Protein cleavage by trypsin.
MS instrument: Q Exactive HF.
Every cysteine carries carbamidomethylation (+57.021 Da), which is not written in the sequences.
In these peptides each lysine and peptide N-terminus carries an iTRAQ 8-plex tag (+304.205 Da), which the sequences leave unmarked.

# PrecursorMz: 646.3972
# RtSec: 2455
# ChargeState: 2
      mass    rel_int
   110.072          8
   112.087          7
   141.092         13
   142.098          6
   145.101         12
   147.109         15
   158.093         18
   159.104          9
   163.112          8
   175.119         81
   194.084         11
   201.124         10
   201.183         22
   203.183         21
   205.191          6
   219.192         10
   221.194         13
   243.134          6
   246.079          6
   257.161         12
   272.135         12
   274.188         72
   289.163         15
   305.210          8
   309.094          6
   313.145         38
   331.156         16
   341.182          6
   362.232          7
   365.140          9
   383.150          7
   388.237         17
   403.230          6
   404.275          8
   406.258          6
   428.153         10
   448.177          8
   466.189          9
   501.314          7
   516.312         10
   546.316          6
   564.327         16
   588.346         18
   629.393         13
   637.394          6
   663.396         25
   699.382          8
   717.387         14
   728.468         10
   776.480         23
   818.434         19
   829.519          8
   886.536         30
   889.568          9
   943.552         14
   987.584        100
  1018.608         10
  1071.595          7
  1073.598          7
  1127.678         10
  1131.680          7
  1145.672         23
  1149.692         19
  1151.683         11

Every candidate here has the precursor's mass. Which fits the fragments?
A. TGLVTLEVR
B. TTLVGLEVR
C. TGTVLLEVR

C

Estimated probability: 99%
Annotated peaks:
175.119,y1 +R
274.188,y2 +V
403.230,y3 +E
516.312,y4 +L
629.393,y5 +L
728.468,y6 +V
829.519,y7 +T
886.536,y8 +G
406.258,b1 +T
564.327,b3 +GT
663.396,b4 +V
776.480,b5 +L
889.568,b6 +L
1018.608,b7 +E
158.093,y1-NH3
257.161,y2-NH3
546.316,b3-H2O
637.394,parent-H2O 2+
112.087,imm R-NH3
305.210,intact tag